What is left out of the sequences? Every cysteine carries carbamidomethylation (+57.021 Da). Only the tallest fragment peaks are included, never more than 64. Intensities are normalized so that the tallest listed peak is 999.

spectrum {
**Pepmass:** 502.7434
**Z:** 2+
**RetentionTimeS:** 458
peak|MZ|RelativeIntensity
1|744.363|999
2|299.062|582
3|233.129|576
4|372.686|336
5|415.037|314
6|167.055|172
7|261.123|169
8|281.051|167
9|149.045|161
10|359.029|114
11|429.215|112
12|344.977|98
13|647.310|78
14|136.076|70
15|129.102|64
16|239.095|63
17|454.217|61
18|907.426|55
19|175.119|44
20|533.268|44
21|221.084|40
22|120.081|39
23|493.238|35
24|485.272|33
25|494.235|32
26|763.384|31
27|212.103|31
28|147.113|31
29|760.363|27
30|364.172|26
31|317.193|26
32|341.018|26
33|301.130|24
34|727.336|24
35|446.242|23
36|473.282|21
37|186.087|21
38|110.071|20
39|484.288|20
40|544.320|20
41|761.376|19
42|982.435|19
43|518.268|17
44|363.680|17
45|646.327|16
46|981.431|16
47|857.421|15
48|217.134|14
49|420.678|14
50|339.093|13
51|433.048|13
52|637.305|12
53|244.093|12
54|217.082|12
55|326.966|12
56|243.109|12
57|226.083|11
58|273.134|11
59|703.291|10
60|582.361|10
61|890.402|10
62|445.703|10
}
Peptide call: PYPNSEAAR [very strong, 99%]
PTMs: none
Chemical formula: C43H65N13O15
Calculated mass: 1003.4723 Da
Precursor error: -0.1 ppm
Intensity explained: 51%
Bond coverage: 6 of 8
From protein: Cytochrome c1, heme protein, mitochondrial (CYC1, P08574)
Species: Homo sapiens
Observed mass: 1003.472 Da
Residues whose order the peaks leave open: S5-E6
Annotation:
136.076 → Imm-Y
175.119 → y1
212.103 → internal PN
217.082 → internal SE
233.129 → a2
261.123 → b2
317.193 → y3
363.680 → y7-H2O^2
364.172 → y7-NH3^2
372.686 → y7^2
445.703 → y8-NH3^2
454.217 → y8^2
494.235 → prec-NH3^2
533.268 → y5
647.310 → y6
727.336 → y7-NH3
744.363 → y7
890.402 → y8-NH3
907.426 → y8

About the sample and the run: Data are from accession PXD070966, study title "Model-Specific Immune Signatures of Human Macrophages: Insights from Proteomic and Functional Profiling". Sample origin: Homo sapiens. Experimental condition: material: PBMC-derived macrophages; treatment: untreated; time: 48 h; medium: RPMI-1640 with 5% human serum and M-CSF. Peptides were generated by digestion with trypsin. Spectra were acquired by HCD fragmentation; the instrument was Orbitrap Exploris 480.